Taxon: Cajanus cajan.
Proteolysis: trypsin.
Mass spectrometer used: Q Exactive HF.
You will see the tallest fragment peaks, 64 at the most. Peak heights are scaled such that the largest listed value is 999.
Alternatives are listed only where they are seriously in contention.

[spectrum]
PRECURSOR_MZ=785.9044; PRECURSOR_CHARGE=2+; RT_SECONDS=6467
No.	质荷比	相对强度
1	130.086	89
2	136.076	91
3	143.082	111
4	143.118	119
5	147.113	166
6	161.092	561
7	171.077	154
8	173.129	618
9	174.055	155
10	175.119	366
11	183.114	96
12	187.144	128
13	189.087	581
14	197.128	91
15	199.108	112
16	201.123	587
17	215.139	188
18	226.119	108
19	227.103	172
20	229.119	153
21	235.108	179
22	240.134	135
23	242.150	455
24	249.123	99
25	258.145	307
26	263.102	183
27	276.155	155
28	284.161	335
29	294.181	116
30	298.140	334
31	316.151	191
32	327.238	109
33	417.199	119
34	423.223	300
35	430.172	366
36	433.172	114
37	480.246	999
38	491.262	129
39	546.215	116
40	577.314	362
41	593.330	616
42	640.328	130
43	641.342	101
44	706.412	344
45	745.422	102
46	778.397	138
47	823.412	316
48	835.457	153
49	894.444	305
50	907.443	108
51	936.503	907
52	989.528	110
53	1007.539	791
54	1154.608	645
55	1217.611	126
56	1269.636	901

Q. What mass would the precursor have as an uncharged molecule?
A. 1569.794 Da. Working: subtract the proton mass 1.00728 from the m/z, then multiply by 2.

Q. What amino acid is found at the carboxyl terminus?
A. K (lysine).

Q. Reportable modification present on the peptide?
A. The answer is no.

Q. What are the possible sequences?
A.
1. TSIDFATELLGFEK (high)

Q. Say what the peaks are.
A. 480.246 [y_4+]; 936.503 [y_8+]; 1269.636 [y_11+]; 1007.539 [y_9+]; 1154.608 [y_10+]; 173.129 [internal SI-CO]; 593.330 [y_5+]; 201.123 [internal SI]; 189.087 [b_2+]; 161.092 [a_2+]; 706.412 [y_6+]; 284.161 [b_3-H2O+]; 298.140 [internal SID-H2O]; 258.145 [y_2-H2O+]; 423.223 [y_3+]; 316.151 [internal SID]; 263.102 [internal DF]; 235.108 [internal DF-CO]; 147.113 [y_1+]; 276.155 [y_2+]; 171.077 [b_2-H2O+]; 229.119 [internal ID]; 835.457 [y_7+]; 417.199 [b_4+]; 989.528 [y_9-H2O+]; 183.114 [internal SI-H2O]; 130.086 [y_1-NH3+]

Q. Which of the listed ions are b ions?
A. b2 and b4.

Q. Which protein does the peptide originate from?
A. GDSL esterase/lipase At1g29670 family (KK1_042521, A0A151R1P7), residues 74 to 87.

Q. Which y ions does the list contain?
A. y1, y2, y3, y4, y5, y6, y7, y8, y9, y10 and y11.

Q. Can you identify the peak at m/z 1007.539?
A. Peak at m/z 1007.539, assigned y_9+: the last 9 residues (ATELLGFEK), charge 1+.